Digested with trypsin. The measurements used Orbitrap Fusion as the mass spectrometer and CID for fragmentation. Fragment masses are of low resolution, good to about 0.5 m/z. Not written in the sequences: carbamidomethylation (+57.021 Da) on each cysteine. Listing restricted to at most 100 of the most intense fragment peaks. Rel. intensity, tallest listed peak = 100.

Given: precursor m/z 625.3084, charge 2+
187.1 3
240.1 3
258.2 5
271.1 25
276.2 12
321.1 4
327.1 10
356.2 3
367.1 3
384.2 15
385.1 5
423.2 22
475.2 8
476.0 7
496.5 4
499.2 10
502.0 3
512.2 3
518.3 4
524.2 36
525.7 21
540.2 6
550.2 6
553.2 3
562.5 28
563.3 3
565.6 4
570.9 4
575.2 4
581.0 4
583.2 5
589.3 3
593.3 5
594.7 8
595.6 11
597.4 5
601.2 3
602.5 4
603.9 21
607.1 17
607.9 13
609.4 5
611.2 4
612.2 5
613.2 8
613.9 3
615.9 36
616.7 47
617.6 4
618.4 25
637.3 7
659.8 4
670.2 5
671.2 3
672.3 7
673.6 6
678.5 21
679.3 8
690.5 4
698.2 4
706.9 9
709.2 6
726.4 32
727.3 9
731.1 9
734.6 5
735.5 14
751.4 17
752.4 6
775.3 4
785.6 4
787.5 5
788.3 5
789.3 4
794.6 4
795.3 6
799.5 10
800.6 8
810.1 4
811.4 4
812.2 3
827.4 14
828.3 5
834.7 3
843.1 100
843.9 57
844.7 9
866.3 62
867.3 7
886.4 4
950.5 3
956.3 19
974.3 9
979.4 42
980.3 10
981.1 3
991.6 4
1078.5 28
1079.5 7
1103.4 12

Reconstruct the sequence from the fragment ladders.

The neutral mass of the precursor (m/z 625.3084, 2+) is 1248.602 Da.

Start at 19.018 (water plus a proton) and follow the y series from the C-terminus:
y2 276.2: +257.2 = possibly A + W, or C(+57.02) + P, or E + K/Q, or R + T (order not shown)
y3 423.2: +147.0 = tentatively F, or M(+15.99)
y4 524.2: +101.0 = T
y5 637.3: +113.1 = L/I
y6 751.4: +114.1 = N
y7 866.3: +114.9 = D
y8 979.4: +113.1 = L/I
y9 1078.5: +99.1 = V
Last y ion to whole peptide (MH+): 171.1 = possibly G + N (order not shown)

For the b series, read from the N-terminus and start from a proton (1.007):
b2 271.1: +270.1 = possibly N + R (order not shown)
b3 384.2: +113.1 = L/I
b4 499.2: +115.0 = D
b5 613.2: +114.0 = N
b6 726.4: +113.2 = L/I
b7 827.4: +101.0 = T
b8 974.3: +146.9 = tentatively F, or M(+15.99)
b9 1103.4: +129.1 = E
Subtracting water and the last b ion from MH+: 128.2 = K/Q

Reading, N- to C-terminus: [gap 171.1]VLDNLT[gap 146.9]E(K/Q) (unresolved stretches are given as masses). Mass does not tell L from I, so L stands for either.

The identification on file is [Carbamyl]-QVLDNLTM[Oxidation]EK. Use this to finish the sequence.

[Carbamyl]-Q accounts for the 171.1 gap (calc. 171.064).
M[Oxidation] accounts for the 146.9 gap (calc. 147.035).
Peptide mass: 1248.602 Da (calculated).

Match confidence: 0.90
Assigned peaks: 258.2 y2-18, 271.1 b2, 276.2 y2, 356.2 a3, 367.1 b3-17, 384.2 b3, 385.1 b3 iso1, 423.2 y3, 499.2 b4, 524.2 y4, 613.2 b5, 616.7 prec-18^2, 637.3 y5, 726.4 b6, 727.3 b6 iso1, 751.4 y6, 752.4 y6 iso1, 827.4 b7, 828.3 b7 iso1, 866.3 y7, 867.3 y7 iso1, 974.3 b8, 979.4 y8, 980.3 y8 iso1, 1078.5 y9, 1079.5 y9 iso1, 1103.4 b9